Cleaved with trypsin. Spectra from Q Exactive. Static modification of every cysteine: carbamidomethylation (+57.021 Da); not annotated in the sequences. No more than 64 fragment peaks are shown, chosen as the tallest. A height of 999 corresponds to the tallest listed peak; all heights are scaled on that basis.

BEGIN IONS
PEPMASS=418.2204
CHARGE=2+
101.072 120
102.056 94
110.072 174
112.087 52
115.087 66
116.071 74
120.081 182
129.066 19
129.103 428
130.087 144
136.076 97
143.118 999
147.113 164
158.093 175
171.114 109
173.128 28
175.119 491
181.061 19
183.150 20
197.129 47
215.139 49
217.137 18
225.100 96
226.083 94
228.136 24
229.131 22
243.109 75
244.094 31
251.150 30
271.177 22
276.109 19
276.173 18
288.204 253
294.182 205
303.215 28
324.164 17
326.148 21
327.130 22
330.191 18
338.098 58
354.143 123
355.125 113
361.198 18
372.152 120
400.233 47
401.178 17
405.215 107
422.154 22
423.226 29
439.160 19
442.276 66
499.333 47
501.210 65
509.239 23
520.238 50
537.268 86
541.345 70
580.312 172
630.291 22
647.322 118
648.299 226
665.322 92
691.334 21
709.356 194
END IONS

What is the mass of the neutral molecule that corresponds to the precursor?
It is 834.426 Da, since (m/z − 1.00728) × 2 gives that value.

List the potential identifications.
AVQNEFK [0.99]

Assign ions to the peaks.
imm. Q: 101.072
imm. E: 102.056
imm. F: 120.081
y1-H2O: 129.103
y1-NH3: 130.087
a2: 143.118
y1: 147.113
b2: 171.114
a3: 271.177
y2-H2O: 276.173
y2: 294.182
y5-H2O(2+): 324.164
int QNE-H2O: 354.143
int QNE: 372.152
y3-H2O: 405.215
y3: 423.226
y4-NH3: 520.238
y4: 537.268
y5-H2O: 647.322
y5-NH3: 648.299
y5: 665.322